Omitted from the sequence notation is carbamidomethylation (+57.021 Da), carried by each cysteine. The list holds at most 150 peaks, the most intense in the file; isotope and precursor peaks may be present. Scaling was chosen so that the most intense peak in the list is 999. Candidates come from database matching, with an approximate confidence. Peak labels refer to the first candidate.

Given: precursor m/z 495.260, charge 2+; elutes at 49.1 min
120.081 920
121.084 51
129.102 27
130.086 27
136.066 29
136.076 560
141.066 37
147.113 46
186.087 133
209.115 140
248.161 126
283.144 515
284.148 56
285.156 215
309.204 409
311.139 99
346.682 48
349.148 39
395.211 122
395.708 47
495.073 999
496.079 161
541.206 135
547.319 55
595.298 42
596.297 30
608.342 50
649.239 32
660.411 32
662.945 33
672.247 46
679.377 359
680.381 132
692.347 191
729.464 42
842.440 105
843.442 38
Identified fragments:
ion	m/z
imm. F	120.081
imm. F isotope	121.084
y1-H2O	129.102
y1-NH3	130.086
imm. Y	136.076
y1	147.113
internal-AN	186.087
y2	248.161
a2	283.144
a2 isotope	284.148
internal-ANV	285.156
b2	311.139
internal-YAN	349.148
y5	608.342
y6	679.377
y6 isotope	680.381
y7	842.440
y7 isotope	843.442
Best hit: FYANVFTK
Match confidence: 0.99
Monoisotopic mass: 988.5018 Da | Precursor neutral mass: 988.505 Da

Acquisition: Sample details: organism: Medusavirus; material: purified virus particles; extract: whole virion proteins, tryptic digest; genome: AP018495. Digestion: trypsin. The instrument was Q Exactive Plus.